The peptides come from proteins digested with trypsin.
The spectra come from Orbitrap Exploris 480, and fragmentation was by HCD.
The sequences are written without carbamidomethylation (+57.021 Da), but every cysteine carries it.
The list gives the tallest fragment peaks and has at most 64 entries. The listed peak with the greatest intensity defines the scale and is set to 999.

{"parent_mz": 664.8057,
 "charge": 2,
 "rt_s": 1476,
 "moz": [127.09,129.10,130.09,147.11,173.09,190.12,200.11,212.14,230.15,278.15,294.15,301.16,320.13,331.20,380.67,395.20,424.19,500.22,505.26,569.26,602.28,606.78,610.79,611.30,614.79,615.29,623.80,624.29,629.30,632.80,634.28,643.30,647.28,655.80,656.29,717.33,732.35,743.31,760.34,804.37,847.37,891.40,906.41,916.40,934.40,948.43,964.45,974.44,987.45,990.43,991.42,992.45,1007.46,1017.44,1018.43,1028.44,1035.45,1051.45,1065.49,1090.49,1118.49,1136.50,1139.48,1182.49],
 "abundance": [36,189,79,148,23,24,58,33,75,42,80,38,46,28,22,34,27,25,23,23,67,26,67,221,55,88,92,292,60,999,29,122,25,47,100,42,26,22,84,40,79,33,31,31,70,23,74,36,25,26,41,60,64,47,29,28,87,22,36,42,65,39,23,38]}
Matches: {"[Carbamyl]-RTPSSGMSSTM[Oxidation]K": "80%", "anything else": "20%"}
Fragment assignments: 129.10 y1-H2O, 130.09 y1-NH3, 147.11 y1, 200.11 b1, 230.15 y2-CH4SO, 294.15 y2, 301.16 b2, 331.20 y3-CH4SO, 380.67 b7^2, 395.20 y3, 424.19 b8^2, 505.26 y5-CH4SO, 569.26 y5, 629.30 b6, 632.80 prec-CH4SO^2, 655.80 prec-H2O^2, 656.29 prec-NH3^2, 732.35 a7, 743.31 b7-NH3, 760.34 b7, 847.37 b8, 906.41 a9, 916.40 b9-H2O, 934.40 b9, 1007.46 a10, 1017.44 b10-H2O, 1018.43 b10-NH3, 1028.44 y10, 1035.45 b10, 1065.49 y11-CH4SO, 1118.49 b11-CH4SO, 1182.49 b11